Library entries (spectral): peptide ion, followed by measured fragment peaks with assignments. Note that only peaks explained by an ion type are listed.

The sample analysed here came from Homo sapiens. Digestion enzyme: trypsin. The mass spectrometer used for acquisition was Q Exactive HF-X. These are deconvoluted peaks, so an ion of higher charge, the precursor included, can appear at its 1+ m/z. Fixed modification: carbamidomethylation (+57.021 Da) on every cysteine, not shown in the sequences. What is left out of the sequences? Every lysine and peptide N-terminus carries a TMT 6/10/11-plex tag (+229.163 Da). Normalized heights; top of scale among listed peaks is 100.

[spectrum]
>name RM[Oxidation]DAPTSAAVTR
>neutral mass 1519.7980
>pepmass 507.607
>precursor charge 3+
#Mass|Height|label
112.087|2.9|immonium R-NH3
158.092|4.0|y1-NH3
175.119|18.6|y1
193.639|3.0|b1 2+
230.113|1.7|internal-SAA
230.170|8.2|cleaved tag
259.140|6.3|y2-NH3
276.166|2.3|y2
358.208|1.6|y3-NH3
360.188|1.2|b4 2+
375.235|2.9|y3
386.271|1.1|b1
401.725|1.8|y8 2+
428.211|2.5|internal-PTSAA
446.272|8.0|y4
502.756|1.3|b7 2+
517.308|9.8|y5
584.335|100.0|b3-CH4SO
604.341|16.8|y6
631.308|3.8|b3-NH3
648.333|21.0|b3
655.372|8.4|b4-CH4SO
687.377|1.4|y7-H2O
702.344|2.2|b4-NH3
705.389|11.4|y7
752.425|4.8|b5-CH4SO
784.430|1.1|y8-H2O
802.442|16.8|y8
853.471|3.5|b6-CH4SO
873.479|21.4|y9
988.505|2.0|y10
1011.542|10.8|b8-CH4SO
1075.541|3.9|b8
1082.578|17.8|b9-CH4SO
1146.577|4.7|b9
1181.647|3.2|b10-CH4SO
1520.805|7.8|precursor
Est. probability: 0.99

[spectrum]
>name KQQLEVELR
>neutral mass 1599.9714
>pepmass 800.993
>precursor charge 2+
#Mass|Height|label
175.119|62.8|y1
230.170|39.5|cleaved tag
288.203|100.0|y2
516.314|31.2|y4
1085.678|28.3|b5
1184.746|26.0|b6
1313.780|46.0|b7
Est. probability: 0.98

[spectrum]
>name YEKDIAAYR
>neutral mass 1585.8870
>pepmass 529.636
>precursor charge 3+
#Mass|Height|label
112.087|4.1|immonium R-NH3
136.076|23.6|immonium Y
158.092|8.3|y1-NH3
175.119|36.1|y1
230.170|35.9|cleaved tag
321.156|10.1|y2-NH3
338.182|2.1|y2
365.238|3.0|a1
392.193|3.0|y3-NH3
393.234|5.6|b1
409.219|2.8|y3
440.271|2.3|b3 2+
480.256|7.1|y4
494.282|1.4|a2
522.276|3.6|b2
593.341|29.6|y5
602.334|2.5|internal-EKD
708.371|5.2|y6
994.562|52.5|b4
1065.627|5.9|y7
1107.645|21.3|b5
1150.688|7.3|a6
1178.684|35.0|b6
1194.668|6.7|y8
1221.727|5.7|a7
1249.720|19.6|b7
1586.895|100.0|precursor
Est. probability: 0.99

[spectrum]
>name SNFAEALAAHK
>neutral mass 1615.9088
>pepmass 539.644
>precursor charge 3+
#Mass|Height|label
102.055|10.8|immonium E
110.071|24.9|immonium H
120.081|11.1|immonium F
157.134|3.8|internal-AL-CO
173.092|1.2|internal-AE-CO
181.108|2.9|internal-AH-CO
185.128|5.2|internal-AL
201.087|6.7|internal-AE
209.103|5.5|internal-AH
230.170|28.7|cleaved tag
280.141|2.7|internal-AAH
317.202|2.6|b1
359.249|1.0|y1-NH3
376.276|63.8|y1
403.250|1.4|a2
431.245|18.3|b2
495.325|1.6|y2-H2O
513.335|100.0|y2
550.319|8.3|a3
578.314|44.3|b3
584.372|42.2|y3
621.357|3.0|a4
649.351|51.4|b4
655.409|38.4|y4
750.398|7.6|a5
768.493|8.4|y5
778.394|87.2|b5
821.436|6.8|a6
831.422|1.3|b6-H2O
832.407|1.1|b6-NH3
839.530|2.9|y6
849.431|69.2|b6
934.520|2.0|a7
962.515|12.7|b7
968.573|1.2|y7
1033.553|7.5|b8
1104.588|3.2|b9
1616.918|1.9|precursor
Est. probability: 0.99

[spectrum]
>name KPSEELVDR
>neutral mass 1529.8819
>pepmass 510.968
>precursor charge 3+
#Mass|Height|label
112.087|4.1|immonium R-NH3
158.092|8.1|y1-NH3
175.119|37.9|y1
230.170|51.2|cleaved tag
273.119|3.1|y2-NH3
502.300|4.5|y4
559.433|23.5|a1
587.428|12.4|b1
678.894|5.6|b8 2+
872.560|3.0|a4
900.558|4.0|b4
944.469|16.1|y8
1001.604|7.0|a5
1029.598|23.0|b5
1114.688|3.8|a6
1142.682|11.9|b6
1241.753|2.1|b7
1530.881|100.0|precursor
Est. probability: 0.95